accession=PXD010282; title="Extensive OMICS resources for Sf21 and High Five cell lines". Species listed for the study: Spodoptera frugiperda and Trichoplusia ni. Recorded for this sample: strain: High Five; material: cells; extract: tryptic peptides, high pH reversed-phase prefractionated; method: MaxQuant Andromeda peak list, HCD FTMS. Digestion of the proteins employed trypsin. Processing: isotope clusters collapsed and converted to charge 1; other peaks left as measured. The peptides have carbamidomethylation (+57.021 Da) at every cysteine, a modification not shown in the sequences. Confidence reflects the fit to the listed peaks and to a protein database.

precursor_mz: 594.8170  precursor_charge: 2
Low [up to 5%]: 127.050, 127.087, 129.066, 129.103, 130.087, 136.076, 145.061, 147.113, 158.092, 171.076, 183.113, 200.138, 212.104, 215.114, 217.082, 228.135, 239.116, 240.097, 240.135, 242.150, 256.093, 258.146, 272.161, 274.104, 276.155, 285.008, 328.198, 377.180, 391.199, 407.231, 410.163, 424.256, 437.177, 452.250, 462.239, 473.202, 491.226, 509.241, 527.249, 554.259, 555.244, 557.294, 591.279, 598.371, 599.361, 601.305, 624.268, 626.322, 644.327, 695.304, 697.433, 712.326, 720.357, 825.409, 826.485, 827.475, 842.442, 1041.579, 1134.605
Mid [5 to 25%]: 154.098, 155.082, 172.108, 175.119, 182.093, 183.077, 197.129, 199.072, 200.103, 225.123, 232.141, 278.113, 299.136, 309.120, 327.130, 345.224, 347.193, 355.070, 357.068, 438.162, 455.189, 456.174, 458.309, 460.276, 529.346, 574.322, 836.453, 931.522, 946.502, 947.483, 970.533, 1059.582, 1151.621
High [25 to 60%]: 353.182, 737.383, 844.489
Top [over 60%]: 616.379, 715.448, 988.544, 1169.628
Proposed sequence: [Gln->pyro-Glu]-QLQVYNLAEK 99%
PTMs: cyclisation to pyroglutamate on the N-terminus
Mass error: +0.7 ppm
Precursor neutral mass: 1187.619 Da
Assigned peaks:
mz,ion
129.103,y1-H2O
130.087,y1-NH3
136.076,imm(Y)
147.113,y1
197.129,a2
225.123,b2
258.146,y2-H2O
276.155,y2
347.193,y3
353.182,b3
377.180,VYN internal
391.199,QVY internal
424.256,a4
452.250,b4
460.276,y4
462.239,YNLA internal
557.294,y5-NH3
574.322,y5
712.326,b6-NH3
720.357,y6-NH3
737.383,y6
825.409,b7-NH3
836.453,y7
842.442,b7
946.502,y8-H2O
947.483,y8-NH3
1059.582,y9-H2O